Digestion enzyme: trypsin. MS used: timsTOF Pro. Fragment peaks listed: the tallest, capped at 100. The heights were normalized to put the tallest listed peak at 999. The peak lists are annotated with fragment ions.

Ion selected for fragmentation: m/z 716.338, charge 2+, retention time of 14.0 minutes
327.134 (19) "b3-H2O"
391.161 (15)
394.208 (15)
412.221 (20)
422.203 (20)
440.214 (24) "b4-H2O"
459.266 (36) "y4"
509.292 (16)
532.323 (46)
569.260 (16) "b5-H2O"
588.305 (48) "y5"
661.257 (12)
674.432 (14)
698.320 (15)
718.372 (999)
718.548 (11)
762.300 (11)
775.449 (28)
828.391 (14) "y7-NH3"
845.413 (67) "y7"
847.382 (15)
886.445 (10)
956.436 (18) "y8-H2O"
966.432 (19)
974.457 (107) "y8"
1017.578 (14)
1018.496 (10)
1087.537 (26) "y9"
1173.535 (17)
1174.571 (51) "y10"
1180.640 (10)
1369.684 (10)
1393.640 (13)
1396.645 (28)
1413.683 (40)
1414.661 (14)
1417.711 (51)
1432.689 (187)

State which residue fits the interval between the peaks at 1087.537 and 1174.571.
Spacing 87.034 -> serine (S), residue mass 87.032.

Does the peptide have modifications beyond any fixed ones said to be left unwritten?
Modifications to report: none.

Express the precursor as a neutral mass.
Result 1430.661 Da; calc: (m/z − 1.00728) × 2.

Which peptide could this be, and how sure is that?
{"EQSIEQEEGLNR": "99%"}

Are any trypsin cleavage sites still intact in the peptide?
No site was missed.